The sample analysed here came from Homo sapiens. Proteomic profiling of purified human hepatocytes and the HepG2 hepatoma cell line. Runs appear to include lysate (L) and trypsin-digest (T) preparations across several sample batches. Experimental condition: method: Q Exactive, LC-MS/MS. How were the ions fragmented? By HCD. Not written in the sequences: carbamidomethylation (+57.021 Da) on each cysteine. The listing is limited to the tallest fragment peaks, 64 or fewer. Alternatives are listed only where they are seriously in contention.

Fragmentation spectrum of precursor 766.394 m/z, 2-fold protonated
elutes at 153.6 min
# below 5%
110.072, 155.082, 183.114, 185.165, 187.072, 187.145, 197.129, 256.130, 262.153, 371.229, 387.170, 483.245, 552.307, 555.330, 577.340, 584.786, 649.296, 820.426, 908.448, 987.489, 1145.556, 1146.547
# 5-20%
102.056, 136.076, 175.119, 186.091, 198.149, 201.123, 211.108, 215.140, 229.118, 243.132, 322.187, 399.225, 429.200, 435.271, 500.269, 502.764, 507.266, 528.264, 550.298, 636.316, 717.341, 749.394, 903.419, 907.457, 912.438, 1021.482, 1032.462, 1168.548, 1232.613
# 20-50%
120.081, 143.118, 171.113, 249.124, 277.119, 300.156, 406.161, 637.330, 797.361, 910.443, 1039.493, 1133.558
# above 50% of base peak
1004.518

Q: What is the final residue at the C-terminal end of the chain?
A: Arginine (R)

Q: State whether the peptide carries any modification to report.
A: Nope.

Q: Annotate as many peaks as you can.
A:
102.056 → imm E
120.081 → imm F
143.118 → a(2)
171.113 → b(2)
175.119 → y(1)
201.123 → internal-EV-CO
211.108 → internal-EV-H2O
215.140 → internal-LE-CO
229.118 → internal-EV
243.132 → internal-LE
256.130 → internal-PSA
300.156 → b(3)
322.187 → y(2)
371.229 → a(4)
399.225 → b(4)
500.269 → a(5)
502.764 → y(9)^2
507.266 → y(4)
528.264 → b(5)
636.316 → y(5)
749.394 → y(6)
820.426 → y(7)
907.457 → y(8)
987.489 → y(9)-NH3
1004.518 → y(9)
1133.558 → y(10)
1232.613 → y(11)

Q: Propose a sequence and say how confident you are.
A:
1) GLEVEPSALEQGFR | firm

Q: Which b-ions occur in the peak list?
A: b2, b3, b4 and b5.

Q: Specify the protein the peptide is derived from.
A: Haloacid dehalogenase-like hydrolase domain-containing protein 3 (HDHD3, Q9BSH5), residues 37 to 50.

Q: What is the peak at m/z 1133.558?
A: m/z 1133.558 is labelled y(10), which refers to the last 10 residues (EPSALEQGFR), charge 1+.